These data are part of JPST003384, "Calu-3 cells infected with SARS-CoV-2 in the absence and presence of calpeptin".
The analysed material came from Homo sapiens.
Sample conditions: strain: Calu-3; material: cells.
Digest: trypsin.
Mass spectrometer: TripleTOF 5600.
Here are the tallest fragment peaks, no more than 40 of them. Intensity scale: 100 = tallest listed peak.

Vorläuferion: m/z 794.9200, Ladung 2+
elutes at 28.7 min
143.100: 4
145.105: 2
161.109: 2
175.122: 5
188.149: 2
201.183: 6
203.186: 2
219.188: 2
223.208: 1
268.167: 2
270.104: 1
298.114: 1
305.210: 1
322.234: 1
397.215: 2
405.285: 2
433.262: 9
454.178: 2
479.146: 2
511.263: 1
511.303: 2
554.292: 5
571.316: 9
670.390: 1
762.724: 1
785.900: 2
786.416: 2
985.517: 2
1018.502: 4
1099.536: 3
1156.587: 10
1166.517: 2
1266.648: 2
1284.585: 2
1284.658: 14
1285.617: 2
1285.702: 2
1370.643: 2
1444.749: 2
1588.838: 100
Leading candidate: [+304.2054]-QGGGGGGGSVPGIER [99%]
Modified residues: an iTRAQ 8-plex tag on the N-terminus; Elemental formula: C58[13C]7H109N22[15N]O23; Calculated mass: 1587.8272 Da; Precursor mass error: -1.1 ppm; Bonds covered: 7 of 14; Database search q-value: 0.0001; Protein: Heterogeneous nuclear ribonucleoprotein M (HNRNPM, P52272); Organism: Homo sapiens; Observed mass: 1587.825 Da; Order not shown by the fragments: G5-S9, P11-I13
Interpreted peaks: {"y1": 175.122, "y5": 571.316, "y6": 670.390, "y11": 985.517, "y13": 1099.536, "y14": 1156.587, "b10": 1018.502, "b13": 1285.702, "y5-NH3": 554.292, "a1": 405.285, "precursor-NH3^2": 786.416, "precursor": 1588.838}